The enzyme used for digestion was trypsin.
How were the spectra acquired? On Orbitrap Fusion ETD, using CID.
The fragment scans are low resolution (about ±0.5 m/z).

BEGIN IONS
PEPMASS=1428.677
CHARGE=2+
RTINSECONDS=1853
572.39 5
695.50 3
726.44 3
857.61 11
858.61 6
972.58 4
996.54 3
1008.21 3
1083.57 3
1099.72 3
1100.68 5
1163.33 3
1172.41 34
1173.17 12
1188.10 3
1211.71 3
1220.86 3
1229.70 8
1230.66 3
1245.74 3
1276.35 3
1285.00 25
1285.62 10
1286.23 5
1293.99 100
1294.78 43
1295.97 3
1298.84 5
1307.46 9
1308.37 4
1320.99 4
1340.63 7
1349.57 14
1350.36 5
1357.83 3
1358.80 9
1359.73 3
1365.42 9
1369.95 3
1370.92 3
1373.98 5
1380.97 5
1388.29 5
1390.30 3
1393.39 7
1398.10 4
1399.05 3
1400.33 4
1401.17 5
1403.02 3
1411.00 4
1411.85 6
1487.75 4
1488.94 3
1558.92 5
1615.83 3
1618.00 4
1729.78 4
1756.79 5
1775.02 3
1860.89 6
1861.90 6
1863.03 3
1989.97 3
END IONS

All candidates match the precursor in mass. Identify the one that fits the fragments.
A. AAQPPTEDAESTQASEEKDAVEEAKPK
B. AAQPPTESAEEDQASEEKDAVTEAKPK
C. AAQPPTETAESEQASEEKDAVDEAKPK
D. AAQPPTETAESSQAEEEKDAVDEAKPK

D: AAQPPTETAESSQAEEEKDAVDEAKPK. Matches (b and y ions) = 7 for A, 6 for B, 18 for C and 20 for D.

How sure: high, 99%
Assignments: {"y5": 572.39, "b7": 695.50, "y8": 857.61, "y8 M+1": 858.61, "y9": 972.58, "b10": 996.54, "b11": 1083.57, "y10": 1100.68, "y11-H2O": 1211.71, "y11": 1229.70, "y11 M+1": 1230.66, "y24-H2O++": 1285.00, "y24++": 1293.99, "b25++": 1307.46, "y25++": 1357.83, "y12": 1358.80, "y12 M+1": 1359.73, "y26++": 1393.39, "y13": 1487.75, "y13 M+1": 1488.94, "y14": 1558.92, "b17": 1756.79, "y17": 1860.89, "y17 M+1": 1861.90, "y18": 1989.97}